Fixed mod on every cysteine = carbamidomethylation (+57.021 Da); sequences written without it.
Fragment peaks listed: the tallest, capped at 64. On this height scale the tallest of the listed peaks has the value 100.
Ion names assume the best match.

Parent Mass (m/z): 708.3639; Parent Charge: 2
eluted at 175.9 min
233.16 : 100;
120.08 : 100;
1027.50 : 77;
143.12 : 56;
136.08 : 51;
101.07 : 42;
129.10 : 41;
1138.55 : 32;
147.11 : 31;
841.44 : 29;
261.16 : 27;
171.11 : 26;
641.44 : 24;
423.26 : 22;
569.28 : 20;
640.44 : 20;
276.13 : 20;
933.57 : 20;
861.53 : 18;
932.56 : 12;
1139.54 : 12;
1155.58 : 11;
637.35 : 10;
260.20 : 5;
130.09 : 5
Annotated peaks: 101.07 [Q immonium], 120.08 [F immonium], 129.10 [y1-H2O], 130.09 [y1-NH3], 136.08 [Y immonium], 147.11 [y1], 233.16 [a2], 260.20 [y2], 261.16 [b2], 276.13 [int. FQ], 423.26 [y3], 569.28 [y10-H2O^2], 637.35 [y5], 841.44 [y7], 1027.50 [y9], 1138.55 [y10-NH3]
Peptide call: IFQGEGFDVYLK (confidence 99%)
Mods: none
Share of listed intensity explained: 76%
Protein: Ribosomal RNA large subunit methyltransferase E (rlmE, Q88DV0)
Location: 163-174
Measured neutral mass: 1414.713 Da
Residues the ladder does not order: I1-F2, G4-E5, G6-F7, D8-V9

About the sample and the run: The analysed material came from Pseudomonas putida KT2440. Conditions of this sample: strain: PaW85 (KT2440 isogenic); material: whole cells; genotype: truA deletion; medium: M9 glucose + casamino acids; time: mid-log phase. Digest: trypsin. Analysis was carried out on LTQ Orbitrap XL.